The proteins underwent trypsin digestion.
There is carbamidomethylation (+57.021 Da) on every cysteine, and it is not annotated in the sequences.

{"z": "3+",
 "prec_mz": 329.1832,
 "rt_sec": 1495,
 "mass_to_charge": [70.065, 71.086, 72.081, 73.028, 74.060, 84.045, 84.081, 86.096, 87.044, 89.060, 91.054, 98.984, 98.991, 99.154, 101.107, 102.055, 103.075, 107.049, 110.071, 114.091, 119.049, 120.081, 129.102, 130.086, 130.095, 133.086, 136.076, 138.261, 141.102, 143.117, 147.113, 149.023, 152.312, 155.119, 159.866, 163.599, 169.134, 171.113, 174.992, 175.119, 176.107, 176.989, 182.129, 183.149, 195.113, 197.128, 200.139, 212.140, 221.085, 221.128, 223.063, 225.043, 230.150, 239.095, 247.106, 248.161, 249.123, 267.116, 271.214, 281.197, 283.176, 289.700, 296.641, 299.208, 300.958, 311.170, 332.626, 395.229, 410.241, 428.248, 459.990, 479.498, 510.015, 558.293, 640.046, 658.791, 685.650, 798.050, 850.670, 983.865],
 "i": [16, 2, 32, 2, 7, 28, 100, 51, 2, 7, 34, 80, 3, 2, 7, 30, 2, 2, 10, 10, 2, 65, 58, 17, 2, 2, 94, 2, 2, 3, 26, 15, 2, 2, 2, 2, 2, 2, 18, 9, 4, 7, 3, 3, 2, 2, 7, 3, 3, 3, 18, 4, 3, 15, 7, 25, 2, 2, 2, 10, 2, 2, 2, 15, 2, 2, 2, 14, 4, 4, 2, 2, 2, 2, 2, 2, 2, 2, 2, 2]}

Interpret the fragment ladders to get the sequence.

Precursor neutral mass is 984.528 Da (m/z 329.1832, charge state 3+).

In the y series, reading runs from the C-terminus and begins at water plus a proton (19.018):
y1 147.113: +128.095 = K
y2 248.161: +101.048 = T
y3 395.229: +147.068 = F
y4 558.293: +163.064 = Y
Whole peptide (MH+) minus the last y ion: 427.24 = a gap (residues unknown)

b series, read from the N-terminus, beginning at a proton (1.007):
b2 200.139: +199.132 = a gap that may be A + K (this step gives no order)
b3 299.208: +99.069 = V
b4 428.248: +129.040 = E

From these steps alone: {199.132}VEYFTK.

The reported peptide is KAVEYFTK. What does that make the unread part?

199.132: KA, 199.132 by calculation
Its calculated mass is 984.528 Da, and the precursor gives 984.528.

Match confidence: 99%
Annotation:
- imm K-NH3, 84.081
- imm Y, 136.076
- imm F, 120.081
- y1-H2O, 129.102
- imm V, 72.081
- imm E, 102.055
- imm E-H2O, 84.045
- y1, 147.113
- y2, 248.161
- y1-NH3, 130.086
- b3, 299.208
- y3, 395.229
- b3-H2O, 281.197
- a1, 101.107
- y1^2+, 74.060
- b2, 200.139
- b4, 428.248
- b4-H2O, 410.241
- y2-H2O, 230.150
- b2-H2O, 182.129
- b3-H2O^2+, 141.102
- y4, 558.293
- a3, 271.214